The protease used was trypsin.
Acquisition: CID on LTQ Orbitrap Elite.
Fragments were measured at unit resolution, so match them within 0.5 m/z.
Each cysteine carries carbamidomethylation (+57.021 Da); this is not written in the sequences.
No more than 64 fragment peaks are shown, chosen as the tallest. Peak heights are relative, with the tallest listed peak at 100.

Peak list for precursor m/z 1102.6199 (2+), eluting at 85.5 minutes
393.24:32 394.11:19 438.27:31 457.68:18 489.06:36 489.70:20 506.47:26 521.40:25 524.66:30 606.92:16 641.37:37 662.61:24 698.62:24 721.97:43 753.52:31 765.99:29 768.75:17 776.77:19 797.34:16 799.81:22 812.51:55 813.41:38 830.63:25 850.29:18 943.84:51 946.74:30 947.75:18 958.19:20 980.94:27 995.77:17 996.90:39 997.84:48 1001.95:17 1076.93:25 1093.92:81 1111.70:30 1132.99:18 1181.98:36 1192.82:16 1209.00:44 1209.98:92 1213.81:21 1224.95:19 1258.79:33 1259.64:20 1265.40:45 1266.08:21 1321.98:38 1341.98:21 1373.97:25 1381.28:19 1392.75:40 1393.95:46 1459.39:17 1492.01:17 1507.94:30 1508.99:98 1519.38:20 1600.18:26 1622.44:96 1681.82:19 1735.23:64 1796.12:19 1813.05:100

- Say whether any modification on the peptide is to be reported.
  No, none to report.

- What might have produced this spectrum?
  KLNDLLDALDFNQVVIFVK
How sure: confident, 99%

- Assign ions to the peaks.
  {"y3": 393.24, "y4": 506.47, "b7": 812.51, "b15^2": 850.29, "y8": 946.74, "y8+i": 947.75, "b9": 996.90, "b10": 1111.70, "y10": 1209.00, "b11": 1258.79, "b11+i": 1259.64, "y11": 1321.98, "y12": 1392.75, "y13": 1507.94, "b14": 1600.18}